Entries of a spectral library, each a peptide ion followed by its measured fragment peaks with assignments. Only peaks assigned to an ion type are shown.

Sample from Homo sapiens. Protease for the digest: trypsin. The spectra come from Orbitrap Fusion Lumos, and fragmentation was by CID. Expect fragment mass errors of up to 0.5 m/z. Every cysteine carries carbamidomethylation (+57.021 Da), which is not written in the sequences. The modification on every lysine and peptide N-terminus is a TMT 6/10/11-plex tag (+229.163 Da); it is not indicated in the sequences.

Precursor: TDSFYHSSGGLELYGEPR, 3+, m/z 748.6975
272.21 292 y2
446.31 194 b2
458.27 172 y4
490.95 520 b6++
534.56 545 b7++
597.57 207 b9-H2O++
606.57 132 b9++
621.36 280 y5
622.33 118 y5 isotope
635.06 433 b10++
680.48 171 b4
691.73 386 b11++
701.71 267 y13++
734.44 219 y6
743.12 119 parent-H2O+++
756.31 312 b12++
843.50 675 b5
844.50 378 b5 isotope
863.47 259 y7
864.47 176 y7 isotope
922.92 155 b15++
987.44 999 b16++
1033.60 120 y9
1090.58 221 y10
1177.57 206 y11
1264.62 255 y12
Certainty: 0.99

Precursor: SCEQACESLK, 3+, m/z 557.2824
376.33 999 y1
377.31 293 y1 isotope
403.44 146 b5++
433.60 83 y5++
483.60 191 b6++
489.41 186 y2
547.98 214 b7++
551.72 188 parent-H2O+++
576.45 174 y3
648.24 556 b9++
705.55 67 y4
734.42 66 b4
805.41 115 b5
Certainty: 0.99

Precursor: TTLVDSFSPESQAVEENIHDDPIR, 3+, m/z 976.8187
385.31 357 y3
500.36 128 y4
545.48 66 b3
615.36 91 y5
644.50 89 b4
752.47 312 y6
753.42 81 y6 isotope
759.56 254 b5
760.55 101 b5 isotope
797.29 404 b13++
812.30 95 y14++
828.55 77 b6-H2O
846.65 118 b6 or b14++
865.55 75 y7
925.26 234 y16++
993.64 137 b7
994.64 83 b7 isotope
1062.70 93 b8-H2O
1063.62 72 b8-H2O isotope
1080.71 500 b8
1081.74 344 b8 isotope
1089.38 136 b18++
1108.65 126 y9
1157.97 177 b19++
1215.53 280 b20++
1237.71 277 y10
1238.72 217 y10 isotope
1273.05 999 b21++
1306.79 100 b10
1307.75 58 b10 isotope
1336.74 184 y11
1337.77 163 y11 isotope
1407.78 112 y12
Certainty: 0.99

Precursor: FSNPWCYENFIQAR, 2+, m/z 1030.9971
377.24 90 b1
464.28 100 b2
550.42 87 a3
560.32 71 b3-H2O
578.34 364 b3
675.46 93 b4
748.46 240 y6
833.48 91 a5
844.45 87 b5-NH3
861.50 115 b5
877.56 106 y7
1040.62 93 y8
1184.64 96 b7
1200.63 225 y9
1313.67 243 b8
1386.81 126 y10
1427.75 86 b9
1483.75 999 y11
1484.69 114 y11 isotope
1574.81 129 b10
1597.83 168 y12
1684.88 324 y13
1687.84 124 b11
1815.94 73 b12
1886.95 80 b13
Certainty: 0.99

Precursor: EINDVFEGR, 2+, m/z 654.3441
232.16 172 y2
331.25 50 a1
359.24 124 b1
472.34 73 b2
508.38 47 y4
586.49 54 b3
589.43 59 y5-H2O
607.44 873 y5
645.70 308 parent-H2O++
701.48 999 b4
800.57 261 b5
836.46 95 y7
947.59 177 b6
949.57 167 y8
1076.66 447 b7
1133.65 83 b8
Certainty: 0.99